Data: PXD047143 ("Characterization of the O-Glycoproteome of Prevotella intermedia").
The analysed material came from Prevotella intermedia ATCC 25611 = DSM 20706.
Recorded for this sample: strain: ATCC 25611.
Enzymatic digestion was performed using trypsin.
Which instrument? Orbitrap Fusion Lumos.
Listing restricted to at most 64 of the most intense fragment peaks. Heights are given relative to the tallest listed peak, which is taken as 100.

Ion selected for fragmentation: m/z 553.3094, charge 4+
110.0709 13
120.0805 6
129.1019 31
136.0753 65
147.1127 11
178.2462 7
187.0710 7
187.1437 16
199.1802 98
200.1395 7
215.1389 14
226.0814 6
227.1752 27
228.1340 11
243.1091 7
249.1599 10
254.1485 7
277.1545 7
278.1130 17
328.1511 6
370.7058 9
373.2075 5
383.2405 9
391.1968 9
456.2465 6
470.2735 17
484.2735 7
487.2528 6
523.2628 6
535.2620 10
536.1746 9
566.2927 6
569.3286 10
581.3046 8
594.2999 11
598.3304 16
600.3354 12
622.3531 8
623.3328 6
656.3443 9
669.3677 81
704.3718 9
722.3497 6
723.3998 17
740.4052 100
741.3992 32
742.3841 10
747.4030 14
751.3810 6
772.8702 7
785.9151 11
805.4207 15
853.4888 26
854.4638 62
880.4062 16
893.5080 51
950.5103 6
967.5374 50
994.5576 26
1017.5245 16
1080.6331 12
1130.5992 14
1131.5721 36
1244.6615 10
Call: IIGEVKPTEIYNLAAQSHVK
Estimated confidence: confident
Modified residues: none; Explained intensity: 59%; Bond coverage: 12 of 19; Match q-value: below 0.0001; From protein: GDP-mannose 4,6-dehydratase (gmd, A0A0H5B1J6); Residues: 79-98; Neutral mass: 2209.208 Da; Order taken from the database: G3-K6, P7-E9, H18-V19
Fragment assignments:
ion	m/z
imm(H)	110.0709
y1-H2O	129.1019
imm(Y)	136.0753
y1	147.1127
internal GE	187.0710
a2	199.1802
internal NL-CO	200.1395
b2	227.1752
internal NL	228.1340
internal IY-CO	249.1599
internal IY	277.1545
internal YN	278.1130
internal PTE	328.1511
y7++	370.7058
y3	383.2405
internal IYN	391.1968
internal KPTE	456.2465
y4	470.2735
b9++	484.2735
y5-NH3	581.3046
y5	598.3304
b11++	622.3531
y6	669.3677
y7	740.4052
y14++	785.9151
y8	853.4888
b9-NH3	950.5103
b9	967.5374
b10	1080.6331
y10	1130.5992